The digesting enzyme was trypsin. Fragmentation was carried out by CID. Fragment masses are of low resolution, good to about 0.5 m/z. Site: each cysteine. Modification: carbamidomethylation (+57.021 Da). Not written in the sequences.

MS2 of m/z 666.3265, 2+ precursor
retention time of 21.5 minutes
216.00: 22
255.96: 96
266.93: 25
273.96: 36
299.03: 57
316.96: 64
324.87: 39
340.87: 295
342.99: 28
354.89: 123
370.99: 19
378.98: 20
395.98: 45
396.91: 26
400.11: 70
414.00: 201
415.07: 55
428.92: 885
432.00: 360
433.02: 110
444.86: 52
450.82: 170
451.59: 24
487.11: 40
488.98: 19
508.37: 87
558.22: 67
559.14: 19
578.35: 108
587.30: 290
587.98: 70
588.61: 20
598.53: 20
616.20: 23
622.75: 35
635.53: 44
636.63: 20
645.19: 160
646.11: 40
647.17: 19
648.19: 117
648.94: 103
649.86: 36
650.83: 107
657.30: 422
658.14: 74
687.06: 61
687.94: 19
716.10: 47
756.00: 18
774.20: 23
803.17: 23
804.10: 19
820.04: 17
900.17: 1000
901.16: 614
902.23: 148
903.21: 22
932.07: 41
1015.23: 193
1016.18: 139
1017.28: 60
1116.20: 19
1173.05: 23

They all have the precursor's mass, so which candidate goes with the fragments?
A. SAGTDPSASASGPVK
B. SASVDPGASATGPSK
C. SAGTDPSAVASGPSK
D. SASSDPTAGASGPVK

Candidate A, SAGTDPSASASGPVK. Matches (b and y ions) = 21 for A, 4 for B, 16 for C and 9 for D.

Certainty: very high
Matched peaks:
342.99: y3
400.11: y4
487.11: y5
558.22: y6
645.19: y7
900.17: y10
450.82: y10^2
1015.23: y11
508.37: y11^2
587.30: y13^2
622.75: y14^2
216.00: b3
316.96: b4
432.00: b5
616.20: b7
687.06: b8
774.20: b9
578.35: y13-H2O^2
299.03: b4-H2O
414.00: b5-H2O
657.30: precursor-H2O^2
415.07: b5-H2O M+1
433.02: b5 M+1
559.14: y6 M+1
646.11: y7 M+1
687.94: b8 M+1
901.16: y10 M+1
1016.18: y11 M+1